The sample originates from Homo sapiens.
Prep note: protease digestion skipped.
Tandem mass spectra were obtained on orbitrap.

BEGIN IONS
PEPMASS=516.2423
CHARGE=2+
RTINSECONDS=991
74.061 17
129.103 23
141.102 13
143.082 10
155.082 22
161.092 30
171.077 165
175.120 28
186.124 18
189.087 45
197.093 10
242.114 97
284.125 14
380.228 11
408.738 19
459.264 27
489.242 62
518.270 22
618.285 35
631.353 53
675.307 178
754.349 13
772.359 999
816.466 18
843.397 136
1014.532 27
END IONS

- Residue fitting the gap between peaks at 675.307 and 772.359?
  For a gap of 97.052, the match is proline (P), with residue mass 97.053.

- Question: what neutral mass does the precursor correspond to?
  Subtract 1.00728 from the m/z and multiply the result by 2: 1030.470 Da.

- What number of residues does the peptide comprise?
  Residues: 10.

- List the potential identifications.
  TSAPGEGQER
Conf.: 99%
Runners-up: none found

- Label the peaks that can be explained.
  y7 (772.359); y6 (675.307); b2-18 (171.077); y8 (843.397); b3-18 (242.114); y4 (489.242); b2 (189.087); y5 (618.285); a2 (161.092); y1 (175.120); int. PG (155.082); a1 (74.061); int. PGE (284.125); y7-18 (754.349)